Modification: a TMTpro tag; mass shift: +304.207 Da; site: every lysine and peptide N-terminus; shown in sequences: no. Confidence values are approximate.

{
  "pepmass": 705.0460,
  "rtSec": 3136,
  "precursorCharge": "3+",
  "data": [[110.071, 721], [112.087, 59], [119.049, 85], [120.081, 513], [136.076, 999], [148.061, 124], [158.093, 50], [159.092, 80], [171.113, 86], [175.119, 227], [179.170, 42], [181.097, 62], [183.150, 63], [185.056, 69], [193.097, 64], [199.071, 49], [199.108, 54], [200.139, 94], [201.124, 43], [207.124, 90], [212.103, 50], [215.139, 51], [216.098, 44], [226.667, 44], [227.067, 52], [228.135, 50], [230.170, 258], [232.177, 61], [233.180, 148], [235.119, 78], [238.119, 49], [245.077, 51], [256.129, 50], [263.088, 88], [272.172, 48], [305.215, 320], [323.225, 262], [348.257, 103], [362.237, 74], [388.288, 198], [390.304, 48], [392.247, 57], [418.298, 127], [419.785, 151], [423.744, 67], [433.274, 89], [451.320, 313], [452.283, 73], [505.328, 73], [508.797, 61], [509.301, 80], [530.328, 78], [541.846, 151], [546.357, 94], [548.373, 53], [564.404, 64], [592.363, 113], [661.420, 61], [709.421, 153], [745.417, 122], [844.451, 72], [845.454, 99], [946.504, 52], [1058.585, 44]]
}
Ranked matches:
#1 GPASQFYITPSTSLSPR (confidence 0.90)
Modifications: only the fixed ones
Elemental formula: C89[13C]7H150N22[15N]2O29
Explained intensity: 35%
Cleavages seen: 7 of 16
Taxon: Homo sapiens
Residues the ladder does not order: P2-A3, S4-Q5, F6-Y7, I8-T9, P10-S15
Fragment matches:
y1 175.119
y2 272.172
y8 844.451
y10 1058.585
b1 362.237
b3 530.328
b5 745.417
y1-NH3 158.093
y4-NH3²⁺ 228.135
internal PAS-H2O 238.119
internal PAS 256.129
imm(R-NH3) 112.087
imm(F) 120.081
imm(Y) 136.076
intact tag 305.215

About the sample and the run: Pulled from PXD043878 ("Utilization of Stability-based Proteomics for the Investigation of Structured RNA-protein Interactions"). The sample derives from Homo sapiens. Recorded for this sample: strain: LNCaP; material: nuclear lysate. Protein digestion was performed with trypsin. Instrument and fragmentation method: Orbitrap Exploris 480, HCD.